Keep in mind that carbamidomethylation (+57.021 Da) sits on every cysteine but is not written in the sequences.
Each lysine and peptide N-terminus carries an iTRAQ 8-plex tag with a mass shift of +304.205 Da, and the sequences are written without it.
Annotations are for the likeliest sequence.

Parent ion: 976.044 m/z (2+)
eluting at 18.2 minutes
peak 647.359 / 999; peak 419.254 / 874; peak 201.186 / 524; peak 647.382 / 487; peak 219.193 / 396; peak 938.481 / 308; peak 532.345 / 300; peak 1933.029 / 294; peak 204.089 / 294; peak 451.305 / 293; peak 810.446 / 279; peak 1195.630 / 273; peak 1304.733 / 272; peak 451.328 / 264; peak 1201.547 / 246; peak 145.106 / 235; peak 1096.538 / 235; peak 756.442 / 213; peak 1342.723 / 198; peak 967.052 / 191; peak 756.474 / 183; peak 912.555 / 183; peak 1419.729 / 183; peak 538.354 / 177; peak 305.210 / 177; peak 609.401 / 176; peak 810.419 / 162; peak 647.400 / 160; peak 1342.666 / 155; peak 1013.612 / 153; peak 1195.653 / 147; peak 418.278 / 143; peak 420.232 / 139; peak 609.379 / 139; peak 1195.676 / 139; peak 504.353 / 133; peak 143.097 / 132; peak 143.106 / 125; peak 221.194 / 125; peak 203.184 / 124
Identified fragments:
- y2, 538.354
- y3, 609.379
- y4, 756.442
- y6, 912.555
- y7, 1013.612
- y9, 1304.733
- y10, 1419.729
- b1, 419.254
- b2, 532.345
- b3, 647.359
- b4, 810.419
- b5, 938.481
- b7, 1096.538
- b8, 1195.630
- b9, 1342.666
- a2, 504.353
- precursor-H2O(2+), 967.052
- tag ion, 305.210
Top candidate: NIDYQTGVFASK
Probability: 99%
Mods: only the fixed ones
Elemental formula: C74[13C]14H139N21[15N]2O26
Theoretical neutral mass: 1950.0672 Da
Share of listed intensity explained: 50%
Bond coverage: 10 of 11
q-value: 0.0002
Source protein: dihydrolipoyl dehydrogenase (Ahy_A01g001063, A0A445ELZ8)
Position in protein: 308-319
Protein's organism: Arachis hypogaea
Measured neutral mass: 1950.073 Da
Order not fixed by the main ion series: S11-K12

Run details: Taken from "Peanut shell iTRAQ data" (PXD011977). Origin (species): Arachis hypogaea. The sample: run type: fraction series; material: shell; extract: high-pH reversed-phase peptide fraction; itraq channels: mixed treatment conditions. Digestion was done with trypsin. Instrument: TripleTOF 5600.